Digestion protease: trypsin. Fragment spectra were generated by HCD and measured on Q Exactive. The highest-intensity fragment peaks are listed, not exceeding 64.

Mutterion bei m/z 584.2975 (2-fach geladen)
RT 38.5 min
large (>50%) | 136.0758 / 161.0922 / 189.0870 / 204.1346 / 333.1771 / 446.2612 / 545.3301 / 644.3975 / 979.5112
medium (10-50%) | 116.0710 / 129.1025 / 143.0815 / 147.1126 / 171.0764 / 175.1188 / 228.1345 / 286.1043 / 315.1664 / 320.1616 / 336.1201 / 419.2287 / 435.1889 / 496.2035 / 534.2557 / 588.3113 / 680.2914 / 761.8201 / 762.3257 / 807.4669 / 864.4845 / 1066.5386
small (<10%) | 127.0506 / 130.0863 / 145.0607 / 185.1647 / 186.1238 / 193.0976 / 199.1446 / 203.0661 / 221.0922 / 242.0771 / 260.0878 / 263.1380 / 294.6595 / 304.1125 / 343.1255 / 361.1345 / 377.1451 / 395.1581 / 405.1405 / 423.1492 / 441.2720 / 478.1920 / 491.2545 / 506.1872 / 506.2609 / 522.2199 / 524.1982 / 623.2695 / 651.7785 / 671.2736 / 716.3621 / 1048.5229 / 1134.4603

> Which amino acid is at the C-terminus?
It is lysine (K).

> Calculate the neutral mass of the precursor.
The value is 1166.580 Da, the product of (m/z − 1.00728) and 2.

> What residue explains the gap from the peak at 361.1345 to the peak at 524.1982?
Spacing 163.0637 -> tyrosine (Y), residue mass 163.0633.

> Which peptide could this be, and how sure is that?
TSDGYVVIEGK (0.99)

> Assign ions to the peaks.
y(1)-H2O 129.1025 | y(1)-NH3 130.0863 | immonium Y 136.0758 | y(1) 147.1126 | a(2) 161.0922 | b(2)-H2O 171.0764 | y(2)-H2O 186.1238 | b(2) 189.0870 | int GY-CO 193.0976 | int VV 199.1446 | int SD 203.0661 | y(2) 204.1346 | int GY 221.0922 | int SDG-H2O 242.0771 | int SDG 260.0878 | int YV 263.1380 | b(3)-H2O 286.1043 | b(3) 304.1125 | y(3)-H2O 315.1664 | int GYV 320.1616 | y(3) 333.1771 | int DGY 336.1201 | b(4)-H2O 343.1255 | b(4) 361.1345 | int GYVV 419.2287 | int SDGY 423.1492 | int DGYV 435.1889 | int VVIE 441.2720 | y(4) 446.2612 | a(5) 496.2035 | b(5)-H2O 506.1872 | b(5) 524.1982 | y(5) 545.3301 | b(6) 623.2695 | y(6) 644.3975 | y(7) 807.4669 | y(8) 864.4845 | y(9) 979.5112 | y(10)-H2O 1048.5229 | y(10) 1066.5386

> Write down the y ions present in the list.
y1, y2, y3, y4, y5, y6, y7, y8, y9 and y10.

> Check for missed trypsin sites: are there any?
Missed sites: 0.